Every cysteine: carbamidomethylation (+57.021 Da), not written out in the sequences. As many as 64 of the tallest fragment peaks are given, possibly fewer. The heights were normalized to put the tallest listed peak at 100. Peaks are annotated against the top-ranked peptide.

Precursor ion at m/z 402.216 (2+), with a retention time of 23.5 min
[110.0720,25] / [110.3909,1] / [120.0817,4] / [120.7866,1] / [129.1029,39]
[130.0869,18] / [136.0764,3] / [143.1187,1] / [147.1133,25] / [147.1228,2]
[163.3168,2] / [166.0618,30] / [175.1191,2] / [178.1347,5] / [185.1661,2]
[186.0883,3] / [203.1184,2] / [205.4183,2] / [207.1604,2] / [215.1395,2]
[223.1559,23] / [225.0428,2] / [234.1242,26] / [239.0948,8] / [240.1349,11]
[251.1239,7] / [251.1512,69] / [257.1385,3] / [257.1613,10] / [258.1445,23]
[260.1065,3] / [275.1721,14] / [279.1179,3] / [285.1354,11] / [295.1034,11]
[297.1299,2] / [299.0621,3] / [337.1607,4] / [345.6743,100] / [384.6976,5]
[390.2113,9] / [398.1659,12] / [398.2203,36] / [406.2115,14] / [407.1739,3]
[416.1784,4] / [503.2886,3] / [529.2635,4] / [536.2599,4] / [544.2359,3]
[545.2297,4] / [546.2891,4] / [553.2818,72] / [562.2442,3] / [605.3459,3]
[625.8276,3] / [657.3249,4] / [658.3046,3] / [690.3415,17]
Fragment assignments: 147.1133: y_1; 275.1721: y_2; 406.2115: y_3; 553.2818: y_4; 690.3415: y_5; 345.6743: y_5++; 251.1512: b_2; 398.2203: b_3; 529.2635: b_4; 657.3249: b_5; 129.1029: y_1-H2O; 130.0869: y_1-NH3; 257.1613: y_2-H2O; 258.1445: y_2-NH3; 536.2599: y_4-NH3; 337.1607: y_5-NH3++; 223.1559: a_2; 251.1239: int FM-CO; 257.1385: int HF-CO; 260.1065: int MQ; 279.1179: int FM; 285.1354: int HF; 407.1739: int FMQ; 416.1784: int HFM; 544.2359: int HFMQ; 110.0720: Imm-H; 120.0817: Imm-F
Match: LHFMQK, probability 98%
Calculated monoisotopic mass: 802.4160 Da; Explained intensity: 76%; Backbone bonds with an ion: 5 of 5; Organism: Homo sapiens; Observed mass: 802.417 Da; Residues whose order the peaks leave open: none

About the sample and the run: Derived from Homo sapiens. Proteolysis: trypsin. For these spectra the fragmentation method was HCD.